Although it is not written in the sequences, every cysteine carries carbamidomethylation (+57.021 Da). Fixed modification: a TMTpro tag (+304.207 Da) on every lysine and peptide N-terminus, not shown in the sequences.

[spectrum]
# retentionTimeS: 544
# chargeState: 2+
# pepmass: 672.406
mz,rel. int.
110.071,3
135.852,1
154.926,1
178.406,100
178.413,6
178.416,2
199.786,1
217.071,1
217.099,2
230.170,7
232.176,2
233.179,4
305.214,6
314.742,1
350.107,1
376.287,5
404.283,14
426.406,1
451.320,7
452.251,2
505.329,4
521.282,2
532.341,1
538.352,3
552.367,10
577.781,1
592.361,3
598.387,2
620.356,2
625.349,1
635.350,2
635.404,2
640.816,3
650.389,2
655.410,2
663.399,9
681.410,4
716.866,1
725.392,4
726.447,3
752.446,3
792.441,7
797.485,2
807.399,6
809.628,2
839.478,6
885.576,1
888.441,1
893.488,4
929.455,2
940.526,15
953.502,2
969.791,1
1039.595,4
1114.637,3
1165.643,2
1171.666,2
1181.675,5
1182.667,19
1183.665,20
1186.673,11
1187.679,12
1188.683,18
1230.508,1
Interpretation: VTSAETK
Est. probability: 99%
Bond coverage: 6 of 6
From protein: E3 ubiquitin-protein ligase BRE1B (RNF40, O75150)
Location: 265-271
Residues whose order the peaks leave open: none
Fragment assignments: 451.320 y1; 552.367 y2; 681.410 y3; 752.446 y4; 839.478 y5; 940.526 y6; 404.283 b1; 505.329 b2; 592.361 b3; 663.399 b4; 792.441 b5; 893.488 b6; 376.287 a1; 635.404 a4; 305.214 intact tag

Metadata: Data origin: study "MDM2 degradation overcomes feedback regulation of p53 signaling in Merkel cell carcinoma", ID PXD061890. The sample was taken from Homo sapiens. Proteins were subjected to digestion with trypsin. Instrument: Orbitrap Fusion Lumos; fragmentation: HCD.